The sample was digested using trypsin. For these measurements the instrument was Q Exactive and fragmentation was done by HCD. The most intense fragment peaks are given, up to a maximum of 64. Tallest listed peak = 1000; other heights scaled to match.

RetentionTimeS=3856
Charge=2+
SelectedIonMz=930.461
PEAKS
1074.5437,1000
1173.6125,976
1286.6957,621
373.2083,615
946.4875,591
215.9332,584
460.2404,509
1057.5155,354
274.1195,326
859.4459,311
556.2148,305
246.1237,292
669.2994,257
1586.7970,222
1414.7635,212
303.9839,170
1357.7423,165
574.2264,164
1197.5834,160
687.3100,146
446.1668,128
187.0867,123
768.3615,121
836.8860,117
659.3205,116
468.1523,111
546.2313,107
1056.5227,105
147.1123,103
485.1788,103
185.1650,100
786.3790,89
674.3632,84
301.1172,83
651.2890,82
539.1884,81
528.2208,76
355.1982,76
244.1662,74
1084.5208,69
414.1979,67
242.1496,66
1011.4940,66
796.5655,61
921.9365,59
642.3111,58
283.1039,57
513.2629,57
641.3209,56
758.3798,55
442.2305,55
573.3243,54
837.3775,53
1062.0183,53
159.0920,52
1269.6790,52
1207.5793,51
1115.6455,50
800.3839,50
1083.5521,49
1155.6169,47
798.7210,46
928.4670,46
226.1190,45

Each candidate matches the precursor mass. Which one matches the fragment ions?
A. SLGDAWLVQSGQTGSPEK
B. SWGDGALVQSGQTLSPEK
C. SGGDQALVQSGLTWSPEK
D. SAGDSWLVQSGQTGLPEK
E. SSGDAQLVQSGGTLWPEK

Answer: B
Tally of matched b and y ions: 4 for A, 17 for B, 3 for C, 2 for D and 3 for E.

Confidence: 99%
Ions assigned: y1 (147.1123), Imm-W (159.0920), internal GAL (242.1496), a2 (246.1237), b2 (274.1195), y3-H2O (355.1982), y3 (373.2083), y4-H2O (442.2305), b4 (446.1668), y4 (460.2404), b5-H2O (485.1788), a6 (546.2313), b6-H2O (556.2148), y5 (573.3243), b6 (574.2264), b7-H2O (669.2994), b7 (687.3100), a8 (758.3798), b8-H2O (768.3615), b8 (786.3790), y8 (859.4459), y9-H2O (928.4670), y9 (946.4875), y10-H2O (1056.5227), y10-NH3 (1057.5155), y10 (1074.5437), y11 (1173.6125), y12-NH3 (1269.6790), y12 (1286.6957), y13 (1357.7423), y14 (1414.7635), y16 (1586.7970)